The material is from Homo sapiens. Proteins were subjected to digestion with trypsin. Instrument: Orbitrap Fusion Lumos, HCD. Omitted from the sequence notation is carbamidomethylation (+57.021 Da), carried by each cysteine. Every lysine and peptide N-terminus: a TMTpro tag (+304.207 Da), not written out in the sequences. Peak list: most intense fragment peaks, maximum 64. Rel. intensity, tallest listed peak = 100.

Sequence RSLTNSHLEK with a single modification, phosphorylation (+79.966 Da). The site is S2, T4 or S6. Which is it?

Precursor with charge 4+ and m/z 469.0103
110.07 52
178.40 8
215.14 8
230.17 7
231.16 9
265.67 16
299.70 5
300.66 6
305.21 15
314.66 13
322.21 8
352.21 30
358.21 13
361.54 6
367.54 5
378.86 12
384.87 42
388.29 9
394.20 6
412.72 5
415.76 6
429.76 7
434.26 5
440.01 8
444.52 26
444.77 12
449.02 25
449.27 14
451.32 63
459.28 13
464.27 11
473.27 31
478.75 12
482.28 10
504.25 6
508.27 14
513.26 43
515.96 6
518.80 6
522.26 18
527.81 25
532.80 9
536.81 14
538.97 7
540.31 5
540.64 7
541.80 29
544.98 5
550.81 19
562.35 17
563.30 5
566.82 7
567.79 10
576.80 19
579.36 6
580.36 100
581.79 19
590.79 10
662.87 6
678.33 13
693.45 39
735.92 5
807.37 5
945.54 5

Take b2++ at 314.66 and y7++ at 566.82: this evidence fits S2 and not T4. Modification at S2 explains b2++ at 314.66, y5++ at 459.28 and b5++ at 478.75; modification at S6 does not. The answer is S2, corresponding to RS(ph)LTNSHLEK.

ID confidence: confident, 99%
Matched peaks: y1 = 451.32; y2 = 580.36; y3 = 693.45; y4++ = 415.76; y5++ = 459.28; y7++ = 566.82; b1++ = 231.16; b2++ = 314.66; b5++ = 478.75; b6++ = 522.26; b7++ = 590.79; b7+++ = 394.20; y2-H2O = 562.35; b2-H3PO4++ = 265.67; b3-H3PO4++ = 322.21; b4-H2O++ = 412.72; b5-H3PO4++ = 429.76; b6-H3PO4 = 945.54; b6-H3PO4++ = 473.27; b6-H2O++ = 513.26; b7-H3PO4++ = 541.80; b7-H2O++ = 581.79; b9-H3PO4++ = 662.87; p-H3PO4++++ = 444.52; int. LT = 215.14; immonium H = 110.07; intact tag = 305.21; p-H3PO4++++ isotope = 444.77